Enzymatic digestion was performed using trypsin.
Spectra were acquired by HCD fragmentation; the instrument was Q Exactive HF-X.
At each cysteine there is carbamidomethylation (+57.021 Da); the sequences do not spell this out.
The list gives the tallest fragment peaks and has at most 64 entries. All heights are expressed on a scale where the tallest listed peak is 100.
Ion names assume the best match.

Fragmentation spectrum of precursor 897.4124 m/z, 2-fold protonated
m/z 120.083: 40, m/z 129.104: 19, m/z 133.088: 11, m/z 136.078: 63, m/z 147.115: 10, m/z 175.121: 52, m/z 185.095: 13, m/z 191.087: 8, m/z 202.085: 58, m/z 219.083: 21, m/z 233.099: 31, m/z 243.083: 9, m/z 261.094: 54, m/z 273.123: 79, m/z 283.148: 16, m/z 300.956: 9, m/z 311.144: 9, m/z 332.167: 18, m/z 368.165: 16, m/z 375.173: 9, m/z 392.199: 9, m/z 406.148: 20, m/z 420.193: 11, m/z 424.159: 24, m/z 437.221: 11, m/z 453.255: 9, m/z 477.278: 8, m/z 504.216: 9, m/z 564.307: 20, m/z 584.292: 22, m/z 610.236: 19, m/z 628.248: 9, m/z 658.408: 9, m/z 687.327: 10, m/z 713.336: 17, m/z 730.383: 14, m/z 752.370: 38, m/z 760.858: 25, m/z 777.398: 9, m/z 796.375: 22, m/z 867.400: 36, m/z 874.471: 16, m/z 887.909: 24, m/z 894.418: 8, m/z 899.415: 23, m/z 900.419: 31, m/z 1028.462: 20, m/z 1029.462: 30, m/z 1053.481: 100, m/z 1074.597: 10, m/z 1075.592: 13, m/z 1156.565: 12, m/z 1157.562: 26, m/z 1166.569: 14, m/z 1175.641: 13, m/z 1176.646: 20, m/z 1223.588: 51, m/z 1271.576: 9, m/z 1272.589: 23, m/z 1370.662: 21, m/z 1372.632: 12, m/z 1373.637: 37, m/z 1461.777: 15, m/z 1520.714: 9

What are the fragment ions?
147.115 [y1]; 477.278 [y5]; 564.307 [y6]; 752.370 [y8]; 867.400 [y9]; 1053.481 [y10]; 1166.569 [y11]; 1223.588 [y12]; 1370.662 [y13]; 261.094 [b2]; 424.159 [b3]; 628.248 [b5]; 129.104 [y1-H2O]; 243.083 [b2-H2O]; 406.148 [b3-H2O]; 610.236 [b5-H2O]; 233.099 [a2]; 283.148 [YF-CO internal]; 311.144 [YF internal]; 368.165 [YFG internal]; 120.083 [imm(F)]; 136.078 [imm(Y)]

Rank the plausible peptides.
EMYFGIWDGMSSTAAK - 0.99
Probably mixed in: M[Oxidation]ALGDLTTVTEDLQIR/2 at m/z 896.47, with 175.121 [y1]; 219.083 [b2]; 332.167 [b3]; 504.216 [b5]; 874.471 [y7]; 1074.597 [y9]; 1175.641 [y10]